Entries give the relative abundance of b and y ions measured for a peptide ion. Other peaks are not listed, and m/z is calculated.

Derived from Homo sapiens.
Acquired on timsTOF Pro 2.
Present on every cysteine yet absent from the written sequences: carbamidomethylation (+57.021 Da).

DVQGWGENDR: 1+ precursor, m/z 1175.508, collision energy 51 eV
    [404.189, 23] (y3)
    [590.253, 65] (y5)
    [772.326, 82] (b7)
    [1001.396, 97] (b9)
    [1060.481, 100] (y9)

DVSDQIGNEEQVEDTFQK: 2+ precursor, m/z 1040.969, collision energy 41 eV
    [275.171, 70] (y2)
    [417.162, 47] (b4)
    [422.240, 83] (y3)
    [523.287, 57] (y4)
    [545.220, 76] (b5)
    [638.314, 59] (y5)
    [658.304, 70] (b6)
    [767.357, 54] (y6)
    [829.369, 81] (b8)
    [866.425, 32] (y7)
    [994.484, 21] (y8)
    [1123.527, 25] (y9)
    [1215.512, 22] (b11)
    [1252.569, 53] (y10)
    [1314.581, 27] (b12)
    [1366.612, 100] (y11)
    [1423.634, 58] (y12)

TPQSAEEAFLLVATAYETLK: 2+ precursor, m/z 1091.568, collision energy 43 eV
    [485.235, 36] (b5)
    [614.278, 81] (b6)
    [724.388, 72] (y6)
    [814.358, 12] (b8)
    [825.435, 87] (y7)
    [896.472, 53] (y8)
    [961.426, 100] (b9)
    [995.541, 94] (y9)
    [1074.510, 17] (b10)
    [1187.594, 100] (b11)
    [1221.709, 29] (y11)
    [1568.857, 44] (y14)

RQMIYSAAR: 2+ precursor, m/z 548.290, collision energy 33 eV
    [317.193, 66] (y3)
    [416.207, 100] (b3)
    [529.292, 100] (b4)
    [567.289, 81] (y5)
    [680.373, 64] (y6)
    [692.355, 51] (b5)
    [779.387, 49] (b6)
    [811.413, 30] (y7)
    [921.461, 57] (b8)
    [939.472, 19] (y8)

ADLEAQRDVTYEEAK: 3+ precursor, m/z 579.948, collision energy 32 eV
    [218.150, 24] (y2)
    [347.193, 49] (y3)
    [429.198, 43] (b4)
    [476.235, 25] (y4)
    [555.775, 42] (y9^2+)
    [619.804, 28] (y10^2+)
    [639.298, 48] (y5)
    [655.323, 84] (y11^2+)
    [696.326, 26] (b12^2+)
    [719.844, 49] (y12^2+)
    [740.346, 30] (y6)
    [776.386, 100] (y13^2+)
    [833.900, 31] (y14^2+)

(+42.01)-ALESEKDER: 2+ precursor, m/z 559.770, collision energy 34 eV
    [304.162, 90] (y2)
    [419.188, 100] (y3)
    [443.214, 61] (b4)
    [547.283, 95] (y4)
    [676.326, 49] (y5)

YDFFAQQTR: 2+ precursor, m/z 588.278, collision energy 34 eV
    [279.098, 100] (b2)
    [404.225, 44] (y3)
    [532.284, 88] (y4)
    [603.321, 39] (y5)
    [750.389, 73] (y6)
    [897.458, 48] (y7)
    [1012.485, 47] (y8)

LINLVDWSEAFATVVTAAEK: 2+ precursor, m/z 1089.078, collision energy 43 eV
    [341.218, 100] (b3)
    [418.230, 70] (y4)
    [454.302, 57] (b4)
    [519.277, 76] (y5)
    [553.371, 71] (b5)
    [618.346, 66] (y6)
    [668.398, 48] (b6)
    [818.462, 27] (y8)
    [854.477, 76] (b7)
    [889.499, 49] (y9)
    [1036.567, 35] (y10)
    [1070.552, 24] (b9)
    [1107.604, 23] (y11)
    [1323.679, 36] (y13)
    [1359.694, 38] (b12)
    [1624.785, 44] (y15)

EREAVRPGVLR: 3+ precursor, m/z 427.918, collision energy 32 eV
    [271.176, 44] (y5^2+)
    [286.151, 83] (b2)
    [371.204, 64] (b6^2+)
    [444.293, 58] (y4)
    [448.241, 100] (b8^2+)
    [486.231, 39] (b4)
    [498.801, 54] (y9^2+)
    [541.346, 38] (y5)
    [554.317, 65] (b10^2+)
    [585.299, 17] (b5)

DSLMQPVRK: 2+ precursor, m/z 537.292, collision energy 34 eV
    [316.150, 100] (b3)
    [499.335, 62] (y4)
    [627.394, 89] (y5)
    [672.302, 88] (b6)
    [758.434, 53] (y6)
    [771.371, 34] (b7)
    [927.472, 54] (b8)

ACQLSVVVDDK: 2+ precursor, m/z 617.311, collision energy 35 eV
    [232.075, 91] (b2)
    [360.134, 67] (b3)
    [377.167, 59] (y3)
    [473.218, 26] (b4)
    [476.235, 36] (y4)
    [560.250, 100] (b5)
    [575.304, 52] (y5)
    [674.372, 29] (y6)
    [758.387, 30] (b7)
    [761.404, 67] (y7)
    [874.488, 56] (y8)
    [1002.547, 88] (y9)

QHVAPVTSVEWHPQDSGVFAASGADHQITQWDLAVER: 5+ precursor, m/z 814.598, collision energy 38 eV
    [266.125, 62] (b2)
    [365.193, 87] (b3)
    [403.230, 99] (y3)
    [436.230, 57] (b4)
    [474.267, 73] (y4)
    [587.351, 100] (y5)
    [632.352, 59] (b6)
    [702.378, 56] (y6)
    [748.386, 68] (y12^2+)
    [820.431, 76] (b8)
    [856.413, 55] (b15^2+)
    [869.929, 94] (y15^2+)
    [888.457, 55] (y7)
    [913.445, 74] (y16^2+)
    [928.440, 46] (b17^2+)
    [948.964, 10] (y17^2+)
    [977.974, 47] (b18^2+)
    [1016.516, 21] (y8)
    [1051.508, 77] (b19^2+)
    [1058.016, 47] (y19^2+)
    [1117.564, 11] (y9)
    [1230.648, 57] (y10)
    [1349.646, 79] (y25^2+)
    [1358.706, 48] (y11)

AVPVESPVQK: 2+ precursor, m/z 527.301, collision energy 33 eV
    [367.234, 63] (b4)
    [680.361, 68] (b7)
    [786.436, 100] (y7)
    [883.488, 60] (y8)
    [907.488, 81] (b9)
    [982.557, 46] (y9)

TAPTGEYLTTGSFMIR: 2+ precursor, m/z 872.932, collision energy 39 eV
    [270.145, 79] (b3)
    [419.243, 33] (y3)
    [557.257, 87] (b6)
    [566.312, 45] (y4)
    [653.344, 56] (y5)
    [710.365, 98] (y6)
    [720.320, 75] (b7)
    [811.413, 32] (y7)
    [912.461, 83] (y8)
    [934.452, 96] (b9)
    [1025.545, 92] (y9)
    [1035.499, 98] (b10)
    [1188.608, 100] (y10)
    [1457.662, 99] (b14)
    [1475.720, 70] (y13)